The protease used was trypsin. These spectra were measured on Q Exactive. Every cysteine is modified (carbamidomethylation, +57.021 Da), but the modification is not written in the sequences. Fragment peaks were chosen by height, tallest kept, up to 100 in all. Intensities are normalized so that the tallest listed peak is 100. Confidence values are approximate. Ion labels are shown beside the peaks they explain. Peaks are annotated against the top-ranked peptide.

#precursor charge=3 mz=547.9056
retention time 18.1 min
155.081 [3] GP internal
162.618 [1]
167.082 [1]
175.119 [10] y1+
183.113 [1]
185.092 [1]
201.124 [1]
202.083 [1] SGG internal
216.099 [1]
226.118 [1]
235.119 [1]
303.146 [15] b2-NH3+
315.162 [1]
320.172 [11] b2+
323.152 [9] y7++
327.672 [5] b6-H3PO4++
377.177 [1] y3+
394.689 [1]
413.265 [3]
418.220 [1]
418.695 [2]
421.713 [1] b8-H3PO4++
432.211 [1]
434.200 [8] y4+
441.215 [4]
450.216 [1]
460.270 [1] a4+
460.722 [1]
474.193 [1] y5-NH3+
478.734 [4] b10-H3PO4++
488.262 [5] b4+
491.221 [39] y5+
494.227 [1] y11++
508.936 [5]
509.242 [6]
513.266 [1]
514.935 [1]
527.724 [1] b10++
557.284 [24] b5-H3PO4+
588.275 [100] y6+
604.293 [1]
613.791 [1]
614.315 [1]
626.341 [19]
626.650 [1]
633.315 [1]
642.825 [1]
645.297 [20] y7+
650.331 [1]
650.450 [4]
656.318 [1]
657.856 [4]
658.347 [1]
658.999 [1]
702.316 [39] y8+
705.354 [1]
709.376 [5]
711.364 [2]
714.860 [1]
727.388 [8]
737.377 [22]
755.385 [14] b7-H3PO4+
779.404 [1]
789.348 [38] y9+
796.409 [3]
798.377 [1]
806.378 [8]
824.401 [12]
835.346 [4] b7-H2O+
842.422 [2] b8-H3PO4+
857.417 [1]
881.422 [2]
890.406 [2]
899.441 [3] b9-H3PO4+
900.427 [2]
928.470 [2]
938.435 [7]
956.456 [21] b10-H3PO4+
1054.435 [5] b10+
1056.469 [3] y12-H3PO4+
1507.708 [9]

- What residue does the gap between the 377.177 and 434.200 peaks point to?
  The interval measures 57.023 and matches glycine (G), residue mass 57.021.

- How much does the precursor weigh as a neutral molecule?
  Using (m/z − 1.00728) × 3, the mass is 1640.695 Da.

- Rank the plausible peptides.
  1. YRPAS(ph)PTSGGPGGSDR 99%

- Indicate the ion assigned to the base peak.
  m/z 588.275: y6+, the last 6 residues (PGGSDR), charge 1+.

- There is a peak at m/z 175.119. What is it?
  The signal at m/z 175.119 is annotated y1+: the last residue (R), charge 1+.

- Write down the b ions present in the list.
  b2, b4 and b10.